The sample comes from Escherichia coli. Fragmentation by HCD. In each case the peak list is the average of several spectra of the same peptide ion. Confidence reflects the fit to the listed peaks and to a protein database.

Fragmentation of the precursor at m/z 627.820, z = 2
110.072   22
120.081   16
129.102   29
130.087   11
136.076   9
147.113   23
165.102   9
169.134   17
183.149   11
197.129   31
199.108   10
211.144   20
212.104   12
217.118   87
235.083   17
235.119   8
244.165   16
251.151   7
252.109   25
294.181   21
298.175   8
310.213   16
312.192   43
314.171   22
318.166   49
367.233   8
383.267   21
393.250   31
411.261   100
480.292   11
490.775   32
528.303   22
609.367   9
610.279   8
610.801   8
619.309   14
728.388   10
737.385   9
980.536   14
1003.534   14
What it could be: {"NHEEDVVTALK": 0.60, "something else": 0.40}
Annotated peaks:
* 110.072 = immonium H
* 129.102 = y1-H2O
* 130.087 = y1-NH3
* 147.113 = y1
* 235.083 = b2-NH3
* 252.109 = b2
* 619.309 = precursor-NH3²⁺
* 1003.534 = y9